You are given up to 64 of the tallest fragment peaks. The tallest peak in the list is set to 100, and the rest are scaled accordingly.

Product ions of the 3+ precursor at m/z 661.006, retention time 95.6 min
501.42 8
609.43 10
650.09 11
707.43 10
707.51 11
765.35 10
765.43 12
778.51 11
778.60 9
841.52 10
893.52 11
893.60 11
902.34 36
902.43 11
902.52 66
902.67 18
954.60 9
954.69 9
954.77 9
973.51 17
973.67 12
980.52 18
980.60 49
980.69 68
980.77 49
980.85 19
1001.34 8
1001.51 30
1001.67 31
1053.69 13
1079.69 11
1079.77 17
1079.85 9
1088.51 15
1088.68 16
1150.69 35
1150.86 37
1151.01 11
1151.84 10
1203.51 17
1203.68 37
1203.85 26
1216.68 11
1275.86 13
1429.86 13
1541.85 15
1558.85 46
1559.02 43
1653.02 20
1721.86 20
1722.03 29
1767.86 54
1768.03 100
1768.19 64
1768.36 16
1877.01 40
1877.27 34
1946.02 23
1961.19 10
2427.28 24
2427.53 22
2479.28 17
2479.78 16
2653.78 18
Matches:
  [Carbamidomethyl]-NVDHIEHVSDLLEYLK: 0.55
  NVDH[Carbamidomethyl]IEHVSDLLEYLK: 0.10
Peak annotations, taking the likeliest candidate: {"b8^2": 501.42, "b11-18^2": 650.09, "b6": 765.43, "y6": 778.51, "y7": 893.52, "b7": 902.52, "y8": 980.69, "b8": 1001.67, "y9": 1079.77, "b9": 1088.68, "b10": 1203.68, "y10": 1216.68, "b12": 1429.86, "b13-17": 1541.85, "b13": 1558.85, "b14": 1722.03}

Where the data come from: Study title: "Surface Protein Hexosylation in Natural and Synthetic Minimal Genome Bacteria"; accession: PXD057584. The study's record names Mycoplasmoides genitalium G37 and Mycoplasma mycoides subsp. capri str. GM12. Sample conditions: strain: JCVI-Syn3A; material: membrane-enriched cell fraction; genotype: synthetic minimal genome; medium: SP4 medium with 3 mg/mL maltose; time: stationary phase; extract: trypsin/Lys-C digest, C18 cleanup. Proteins were cut into peptides with trypsin. The measurements were made on LTQ Orbitrap Velos Pro. The fragment scans are low resolution (about ±0.5 m/z).